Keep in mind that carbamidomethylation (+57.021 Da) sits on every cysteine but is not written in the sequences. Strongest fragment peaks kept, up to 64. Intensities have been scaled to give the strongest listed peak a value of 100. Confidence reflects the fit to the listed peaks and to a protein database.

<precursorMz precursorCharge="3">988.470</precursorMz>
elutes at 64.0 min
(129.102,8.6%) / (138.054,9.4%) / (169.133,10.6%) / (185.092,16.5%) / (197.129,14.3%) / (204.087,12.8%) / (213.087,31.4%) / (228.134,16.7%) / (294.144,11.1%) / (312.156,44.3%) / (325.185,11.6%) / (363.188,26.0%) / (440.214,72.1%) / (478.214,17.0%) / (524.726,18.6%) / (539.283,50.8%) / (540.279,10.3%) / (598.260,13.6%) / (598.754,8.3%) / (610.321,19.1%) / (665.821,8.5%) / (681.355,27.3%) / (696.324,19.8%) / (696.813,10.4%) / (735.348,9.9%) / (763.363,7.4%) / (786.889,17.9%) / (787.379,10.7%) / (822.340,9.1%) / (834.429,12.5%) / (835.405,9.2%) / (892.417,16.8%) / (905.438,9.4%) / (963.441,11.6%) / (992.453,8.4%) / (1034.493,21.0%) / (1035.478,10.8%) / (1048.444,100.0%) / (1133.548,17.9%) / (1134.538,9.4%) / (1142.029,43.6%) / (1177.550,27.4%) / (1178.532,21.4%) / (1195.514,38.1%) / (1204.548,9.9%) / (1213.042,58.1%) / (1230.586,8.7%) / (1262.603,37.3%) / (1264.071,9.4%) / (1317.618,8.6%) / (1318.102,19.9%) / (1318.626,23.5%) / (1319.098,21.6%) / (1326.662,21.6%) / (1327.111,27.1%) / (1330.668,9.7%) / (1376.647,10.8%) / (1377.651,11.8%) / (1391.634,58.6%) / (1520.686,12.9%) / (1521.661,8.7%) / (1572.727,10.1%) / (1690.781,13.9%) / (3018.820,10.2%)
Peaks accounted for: 363.19 = y3 +SEK, 478.21 = y4 +N(deam), 1048.44 = y9, 524.73 = y9(2+), 1195.51 = y10 +F, 598.26 = y10(2+), 1391.63 = y12 +PV, 696.32 = y12(2+), 1520.69 = y13 +E, 1690.78 = y15 +GI, 1142.03 = y21(2+), 1177.55 = y22(2+) +A, 1262.60 = y24(2+) +VA, 213.09 = b2 +DP, 312.16 = b3 +V, 440.21 = b4 +Q, 539.28 = b5 +V, 610.32 = b6 +A, 681.36 = b7 +A, 665.82 = b14(2+), 786.89 = b16(2+) +IE, 129.10 = y1-H2O, 1204.55 = y23-NH3(2+), 1317.62 = y25-H2O(2+), 1318.10 = y25-NH3(2+), 294.14 = b3-H2O, 963.44 = b10-NH3, 185.09 = a2, 169.13 = internal PV-CO, 197.13 = internal PV, 228.13 = internal VQ, 325.19 = internal PVQ
Peptide: DPVQVAAPSDHGVGIEPVFPENTEN(deam)SEK (very high)
Chemical formula: C128H195N33O48; Cleavages seen: 14 of 27; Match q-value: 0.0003; Source protein: Tripeptidyl-peptidase 2 (Tpp2, Q64514); Precursor neutral mass: 2962.388 Da; Stretches of unproven order: D1-P2, P8-V13, P17-V18, P20-E24, S26-K28

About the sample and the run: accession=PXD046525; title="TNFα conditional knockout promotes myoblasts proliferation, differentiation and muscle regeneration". Organism(s): Mus musculus. Experimental condition: material: primary myoblasts; genotype: floxed control (Tnf flox); time: 2 days differentiation; extract: cytoplasmic protein fraction. Enzyme used for proteolysis: trypsin. The measurements used Orbitrap Exploris 480 as the mass spectrometer and HCD for fragmentation.